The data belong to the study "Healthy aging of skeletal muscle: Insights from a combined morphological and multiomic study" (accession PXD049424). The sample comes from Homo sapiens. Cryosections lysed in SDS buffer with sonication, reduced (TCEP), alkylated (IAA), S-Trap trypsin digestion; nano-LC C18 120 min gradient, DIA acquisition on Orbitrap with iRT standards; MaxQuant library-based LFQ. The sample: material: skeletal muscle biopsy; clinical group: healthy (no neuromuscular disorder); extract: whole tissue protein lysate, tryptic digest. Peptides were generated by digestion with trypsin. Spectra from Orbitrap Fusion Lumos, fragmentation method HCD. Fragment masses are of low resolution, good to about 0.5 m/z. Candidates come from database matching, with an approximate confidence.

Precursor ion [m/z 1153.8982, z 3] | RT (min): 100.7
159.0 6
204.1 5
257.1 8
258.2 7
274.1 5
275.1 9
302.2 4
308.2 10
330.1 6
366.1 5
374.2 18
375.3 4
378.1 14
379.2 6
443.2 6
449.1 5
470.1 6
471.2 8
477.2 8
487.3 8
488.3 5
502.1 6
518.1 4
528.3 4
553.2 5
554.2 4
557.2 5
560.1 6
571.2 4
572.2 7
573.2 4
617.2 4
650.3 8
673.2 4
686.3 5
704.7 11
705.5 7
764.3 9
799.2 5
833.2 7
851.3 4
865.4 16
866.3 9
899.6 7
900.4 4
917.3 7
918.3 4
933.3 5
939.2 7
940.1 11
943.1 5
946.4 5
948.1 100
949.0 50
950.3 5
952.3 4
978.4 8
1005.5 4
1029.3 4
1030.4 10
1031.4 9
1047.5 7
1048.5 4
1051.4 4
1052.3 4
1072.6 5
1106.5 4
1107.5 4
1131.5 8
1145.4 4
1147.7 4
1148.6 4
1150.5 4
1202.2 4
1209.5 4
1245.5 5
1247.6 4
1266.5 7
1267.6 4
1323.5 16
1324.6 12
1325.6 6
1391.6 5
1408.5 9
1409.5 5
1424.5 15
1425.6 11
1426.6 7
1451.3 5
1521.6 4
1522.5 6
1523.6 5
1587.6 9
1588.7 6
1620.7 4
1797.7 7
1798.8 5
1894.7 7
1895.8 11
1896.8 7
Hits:
1) FDDVSAESITLSWNPPLYTGGCQITNYIVQK (prob. 99%)
Modifications: none; Formula: C156H235N37O50S; Mass error: +0.7 ppm; Matched intensity: 47%; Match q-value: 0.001; Protein match: Titin (TTN, Q8WZ42); Organism: Homo sapiens; Neutral mass: 3458.673 Da; Residues the ladder does not order: F1-D3, S5-S8, I9-N14, P16-L17, T25-N26, Q30-K31
Annotated peaks: {"948.1": "y17++", "374.2": "y3", "865.4": "y7", "1323.5": "y12", "1424.5": "y13", "378.1": "b3", "1324.6": "y12 iso1", "1425.6": "y13 iso1", "764.3": "y6 or b7", "275.1": "y2", "866.3": "y7 iso1", "1587.6": "y14", "257.1": "y2-H2O", "978.4": "y8", "477.2": "b4", "650.3": "y5", "487.3": "y4", "899.6": "y16++", "1797.7": "y16", "833.2": "b8-H2O", "1266.5": "y11", "1047.5": "b10-H2O", "1588.7": "y14 iso1", "159.0": "immonium W", "1798.8": "y16 iso1", "946.4": "b9-H2O", "375.3": "y3 iso1", "617.2": "b6-H2O", "851.3": "b8", "1267.6": "y11 iso1", "1247.6": "b12-H2O", "1048.5": "b10-H2O iso1", "1106.5": "y9", "1209.5": "y10"}